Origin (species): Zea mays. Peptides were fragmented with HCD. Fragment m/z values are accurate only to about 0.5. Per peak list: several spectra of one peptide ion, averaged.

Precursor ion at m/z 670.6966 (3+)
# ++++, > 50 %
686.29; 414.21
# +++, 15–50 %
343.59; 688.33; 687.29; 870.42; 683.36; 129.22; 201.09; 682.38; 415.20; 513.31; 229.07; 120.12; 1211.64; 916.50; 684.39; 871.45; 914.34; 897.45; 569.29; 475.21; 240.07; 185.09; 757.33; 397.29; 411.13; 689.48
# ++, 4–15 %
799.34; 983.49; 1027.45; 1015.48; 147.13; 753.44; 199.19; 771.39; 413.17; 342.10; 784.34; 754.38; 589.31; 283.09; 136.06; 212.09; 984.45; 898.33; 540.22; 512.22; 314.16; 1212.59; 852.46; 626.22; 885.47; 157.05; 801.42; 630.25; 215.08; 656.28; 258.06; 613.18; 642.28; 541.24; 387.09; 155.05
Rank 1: VKEGLDDLILDIPNAQEK
How sure: very high, 98%
Calculated monoisotopic mass: 2009.0681 Da
Residues whose order the peaks leave open: V1-G4, L5-D6, A15-E17
Matched peaks:
* 147.13 = y1
* 475.21 = y4
* 589.31 = y5
* 686.29 = y6
* 343.59 = y6^2
* 799.34 = y7
* 914.34 = y8
* 1027.45 = y9
* 414.21 = b4
* 642.28 = b6
* 757.33 = b7
* 870.42 = b8
* 983.49 = b9
* 1211.64 = b11
* 852.46 = b8-H2O
* 415.20 = b4 13C
* 687.29 = y6 13C
* 871.45 = b8 13C
* 984.45 = b9 13C
* 1212.59 = b11 13C